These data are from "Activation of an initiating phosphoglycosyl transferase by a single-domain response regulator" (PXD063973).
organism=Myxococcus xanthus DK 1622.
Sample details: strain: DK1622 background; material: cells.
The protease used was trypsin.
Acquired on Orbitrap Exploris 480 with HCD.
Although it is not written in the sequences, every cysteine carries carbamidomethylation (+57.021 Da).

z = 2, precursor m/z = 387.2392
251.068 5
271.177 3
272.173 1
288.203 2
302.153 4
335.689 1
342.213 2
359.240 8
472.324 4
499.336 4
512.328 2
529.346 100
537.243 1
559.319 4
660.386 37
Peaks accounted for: y2 +LR at 288.203 | y3 +A at 359.240 | y4 +L at 472.324 | y5 +G at 529.346 | y6 +M at 660.386 | b3 +LMG at 302.153 | y2-NH3 at 271.177 | y3-NH3 at 342.213
Peptide matches:
- LMGLALR: 99%
Mods: none; Elemental formula: C34H64N10O8S; Precursor mass error: +1.2 ppm; Intensity explained: 90%; Bonds covered: 5 of 6; Neutral mass: 772.464 Da; Residues whose order the peaks leave open: L6-R7